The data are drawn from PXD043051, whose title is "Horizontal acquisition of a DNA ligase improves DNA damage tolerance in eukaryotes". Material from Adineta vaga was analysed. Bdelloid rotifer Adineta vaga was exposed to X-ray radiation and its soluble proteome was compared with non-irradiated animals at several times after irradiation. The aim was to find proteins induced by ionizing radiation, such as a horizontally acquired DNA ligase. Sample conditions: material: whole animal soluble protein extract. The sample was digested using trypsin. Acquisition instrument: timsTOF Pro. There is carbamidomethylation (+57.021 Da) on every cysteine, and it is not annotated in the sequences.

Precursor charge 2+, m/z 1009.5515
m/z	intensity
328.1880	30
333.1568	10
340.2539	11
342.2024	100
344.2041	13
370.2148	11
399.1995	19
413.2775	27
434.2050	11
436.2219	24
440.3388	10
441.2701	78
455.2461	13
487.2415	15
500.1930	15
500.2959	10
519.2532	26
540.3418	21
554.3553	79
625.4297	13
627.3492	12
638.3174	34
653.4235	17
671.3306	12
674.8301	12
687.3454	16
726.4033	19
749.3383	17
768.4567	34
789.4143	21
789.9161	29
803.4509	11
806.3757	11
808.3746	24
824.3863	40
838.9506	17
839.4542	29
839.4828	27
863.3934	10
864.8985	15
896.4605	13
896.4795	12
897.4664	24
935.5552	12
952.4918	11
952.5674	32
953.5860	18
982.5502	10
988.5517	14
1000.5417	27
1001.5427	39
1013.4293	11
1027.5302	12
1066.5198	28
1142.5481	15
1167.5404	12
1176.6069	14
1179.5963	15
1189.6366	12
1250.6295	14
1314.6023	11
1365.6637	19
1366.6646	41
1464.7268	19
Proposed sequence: no reliable match